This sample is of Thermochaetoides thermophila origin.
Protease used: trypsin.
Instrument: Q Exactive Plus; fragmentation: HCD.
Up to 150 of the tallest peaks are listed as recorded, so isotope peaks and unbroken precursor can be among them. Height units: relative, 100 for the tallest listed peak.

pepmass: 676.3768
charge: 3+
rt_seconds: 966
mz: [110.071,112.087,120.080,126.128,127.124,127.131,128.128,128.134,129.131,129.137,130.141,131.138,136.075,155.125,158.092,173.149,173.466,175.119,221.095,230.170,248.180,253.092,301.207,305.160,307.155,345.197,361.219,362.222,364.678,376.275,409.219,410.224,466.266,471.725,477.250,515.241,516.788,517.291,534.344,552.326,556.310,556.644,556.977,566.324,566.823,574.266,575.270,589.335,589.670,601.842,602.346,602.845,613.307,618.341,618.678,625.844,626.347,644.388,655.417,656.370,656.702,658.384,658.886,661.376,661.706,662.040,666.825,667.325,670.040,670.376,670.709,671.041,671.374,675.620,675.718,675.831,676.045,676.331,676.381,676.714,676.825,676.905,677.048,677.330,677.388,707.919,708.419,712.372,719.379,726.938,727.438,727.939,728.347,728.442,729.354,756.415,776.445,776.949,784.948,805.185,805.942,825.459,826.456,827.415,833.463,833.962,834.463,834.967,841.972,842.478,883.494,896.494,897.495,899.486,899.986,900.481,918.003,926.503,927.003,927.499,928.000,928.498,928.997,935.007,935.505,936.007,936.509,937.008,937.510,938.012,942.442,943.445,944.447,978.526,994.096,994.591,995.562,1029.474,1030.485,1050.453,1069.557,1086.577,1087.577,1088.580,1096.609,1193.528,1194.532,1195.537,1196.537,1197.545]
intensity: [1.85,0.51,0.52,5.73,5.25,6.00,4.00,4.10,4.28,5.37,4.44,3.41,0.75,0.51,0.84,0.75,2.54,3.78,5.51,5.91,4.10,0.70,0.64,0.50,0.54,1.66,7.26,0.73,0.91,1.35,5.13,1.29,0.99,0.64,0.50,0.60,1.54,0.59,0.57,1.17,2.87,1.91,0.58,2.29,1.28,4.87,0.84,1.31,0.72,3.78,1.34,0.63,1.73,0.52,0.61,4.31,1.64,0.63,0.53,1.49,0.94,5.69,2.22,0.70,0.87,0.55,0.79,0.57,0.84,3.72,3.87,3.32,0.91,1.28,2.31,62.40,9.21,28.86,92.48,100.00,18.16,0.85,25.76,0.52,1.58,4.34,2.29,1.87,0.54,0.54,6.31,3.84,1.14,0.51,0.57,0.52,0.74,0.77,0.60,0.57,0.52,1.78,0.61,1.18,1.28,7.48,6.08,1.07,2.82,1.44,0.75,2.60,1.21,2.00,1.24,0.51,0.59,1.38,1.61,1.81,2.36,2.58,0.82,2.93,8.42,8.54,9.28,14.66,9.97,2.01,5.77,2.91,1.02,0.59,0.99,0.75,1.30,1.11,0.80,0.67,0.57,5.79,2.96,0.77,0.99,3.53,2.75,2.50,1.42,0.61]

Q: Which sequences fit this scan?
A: (+229.16)-DNDK(+229.16)TVALVHDVSR 0.99

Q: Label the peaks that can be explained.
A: immonium H 110.07, immonium R-NH3 112.09, tag reporter 126.13, tag reporter 127.12, tag reporter 127.13, tag reporter 128.13, tag reporter 128.13, tag reporter 129.13, tag reporter 129.14, tag reporter 130.14, tag reporter 131.14, y1-NH3 158.09, y1 175.12, cleaved tag 230.17, int. HD 253.09, y5++ 307.16, b1 345.20, y3 361.22, y3 isotope 362.22, b4++ 466.27, b5++ 516.79, b5++ isotope 517.29, b6++ 566.32, b6++ isotope 566.82, b3 574.27, b3 isotope 575.27, b7++ 601.84, b7++ isotope 602.35, b7++ 2nd isotope 602.85, y5 613.31, b8++ 658.38, b8++ isotope 658.89, prec-H2O+++ 670.38, prec-H2O+++ isotope 670.71, prec-H2O+++ 2nd isotope 671.04, prec-H2O+++ 3rd isotope 671.37, prec+++ 676.38, prec+++ isotope 676.71, prec+++ 2nd isotope 677.05, prec+++ 3rd isotope 677.39, b9++ 707.92, b9++ isotope 708.42, y6 712.37, y11++ 727.44, y11++ isotope 727.94, y11++ 2nd isotope 728.44, b10++ 776.45, b10++ isotope 776.95, y12++ 784.95, y7 825.46, y7 isotope 826.46, y13-NH3++ 833.46, b11++ 833.96, b11++ isotope 834.46, b11++ 2nd isotope 834.97, y13++ 841.97, y13++ isotope 842.48, b12++ 883.49, y8 896.49, y8 isotope 897.50, b13-H2O++ 918.00, y9 995.56, y10 1096.61

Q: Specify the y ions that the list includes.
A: y1, y3, y5, y6, y7, y8, y9, y10, y11, y12 and y13.

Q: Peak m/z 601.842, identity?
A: The peak at m/z 601.842 is b7++: the first 7 residues (DNDKTVA), charge 2+.

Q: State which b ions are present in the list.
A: b1, b3, b4, b5, b6, b7, b8, b9, b10, b11 and b12.